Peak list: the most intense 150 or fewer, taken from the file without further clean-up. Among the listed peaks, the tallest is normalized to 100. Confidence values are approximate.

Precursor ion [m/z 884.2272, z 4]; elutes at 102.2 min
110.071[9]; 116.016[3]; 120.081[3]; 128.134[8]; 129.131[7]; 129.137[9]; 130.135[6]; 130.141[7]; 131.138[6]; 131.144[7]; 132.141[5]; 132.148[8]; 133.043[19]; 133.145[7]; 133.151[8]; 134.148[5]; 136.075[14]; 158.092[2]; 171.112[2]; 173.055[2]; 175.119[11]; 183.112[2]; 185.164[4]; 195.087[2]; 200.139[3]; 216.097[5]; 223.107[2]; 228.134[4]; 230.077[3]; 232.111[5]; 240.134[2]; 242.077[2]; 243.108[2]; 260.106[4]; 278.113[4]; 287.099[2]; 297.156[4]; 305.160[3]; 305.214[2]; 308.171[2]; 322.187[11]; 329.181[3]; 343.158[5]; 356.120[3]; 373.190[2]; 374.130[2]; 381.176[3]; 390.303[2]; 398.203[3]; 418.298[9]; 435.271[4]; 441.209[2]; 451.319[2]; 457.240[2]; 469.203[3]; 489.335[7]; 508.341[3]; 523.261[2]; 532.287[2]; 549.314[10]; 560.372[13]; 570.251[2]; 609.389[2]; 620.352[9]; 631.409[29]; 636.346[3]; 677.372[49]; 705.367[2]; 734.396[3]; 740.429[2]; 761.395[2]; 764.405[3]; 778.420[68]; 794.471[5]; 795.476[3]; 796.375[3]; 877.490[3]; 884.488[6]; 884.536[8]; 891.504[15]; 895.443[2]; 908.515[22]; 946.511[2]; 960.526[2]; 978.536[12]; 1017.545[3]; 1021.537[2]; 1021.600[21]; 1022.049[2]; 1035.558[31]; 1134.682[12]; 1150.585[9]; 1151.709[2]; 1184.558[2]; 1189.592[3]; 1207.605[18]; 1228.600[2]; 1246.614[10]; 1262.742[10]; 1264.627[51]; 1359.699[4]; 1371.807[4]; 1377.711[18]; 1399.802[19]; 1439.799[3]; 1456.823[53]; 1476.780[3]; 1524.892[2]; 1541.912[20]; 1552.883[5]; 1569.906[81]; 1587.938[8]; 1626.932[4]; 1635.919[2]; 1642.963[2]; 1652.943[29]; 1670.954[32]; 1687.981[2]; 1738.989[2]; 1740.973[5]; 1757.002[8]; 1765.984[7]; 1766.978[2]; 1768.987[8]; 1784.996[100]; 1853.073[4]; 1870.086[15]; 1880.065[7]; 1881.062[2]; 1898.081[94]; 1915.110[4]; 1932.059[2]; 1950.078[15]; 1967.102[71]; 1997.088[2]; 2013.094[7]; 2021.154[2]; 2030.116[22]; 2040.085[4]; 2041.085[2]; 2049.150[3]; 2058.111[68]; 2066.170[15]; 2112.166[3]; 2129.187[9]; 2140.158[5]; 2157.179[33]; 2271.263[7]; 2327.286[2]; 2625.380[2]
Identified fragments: 175.119 y1, 322.187 y2, 435.271 y3, 549.314 y4, 620.352 y5, 677.372 y6, 778.420 y7, 891.504 y8, 978.536 y9, 1035.558 y10, 1150.585 y11, 1207.605 y12, 1264.627 y13, 1377.711 y14, 1476.780 y15, 418.298 b1, 489.335 b2, 560.372 b3, 631.409 b4, 794.471 b5, 908.515 b6, 1021.600 b7, 1134.682 b8, 1262.742 b9, 1399.802 b10, 1456.823 b11, 1569.906 b12, 1670.954 b13, 1784.996 b14, 1898.081 b15, 2058.111 b16, 2157.179 b17, 2327.286 b19, 158.092 y1-NH3, 305.160 y2-NH3, 532.287 y4-NH3, 761.395 y7-NH3, 960.526 y9-H2O, 1017.545 y10-H2O, 1189.592 y12-H2O, 1246.614 y13-H2O, 1359.699 y14-H2O, 1439.799 b11-NH3, 1552.883 b12-NH3, 1652.943 b13-H2O, 1880.065 b15-H2O, 2040.085 b16-H2O, 2140.158 b17-NH3, 2625.380 b23-H2O, 390.303 a1, 1371.807 a10, 1541.912 a12, 1642.963 a13, 1757.002 a14, 1870.086 a15, 2030.116 a16, 2129.187 a17, 171.112 int. GI, 173.055 int. GD, 195.087 int. HG, 200.139 int. NL-CO, 216.097 int. TN, 228.134 int. NL, 230.077 int. GGD, 232.111 int. C(+57.02)V-CO, 243.108 int. GAN, 260.106 int. C(+57.02)V, 278.113 int. YN, 287.099 int. GGDG, 308.171 int. HGI, 329.181 int. ITN, 373.190 int. LC(+57.02)V, 110.071 immonium H, 120.081 immonium F, 133.043 immonium C(cam), 136.075 immonium Y, 305.214 intact tag, 128.134 reporter, 129.131 reporter, 129.137 reporter, 130.135 reporter, 130.141 reporter, 131.138 reporter, 131.144 reporter, 132.141 reporter, 132.148 reporter, 133.145 reporter, 133.151 reporter, 134.148 reporter, 795.476 b5+i, 1881.062 b15-H2O+i, 2041.085 b16-H2O+i
Sequence: (+304.21)-LAAAYNLLQHGITNLC(+57.02)VIGGDGSLTGANIFR
Est. probability: 99%
Close rivals: n/a
Intensity explained: 83%; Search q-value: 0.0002; Order not fixed by the main ion series: none

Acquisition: Species: Rattus norvegicus. Sample details: material: hippocampus; time: aged (70 weeks old at start); tmt mix: ethanol gavage and water gavage rats; fraction: 17. Digestion of the proteins employed trypsin. The instrument used was Q Exactive HF.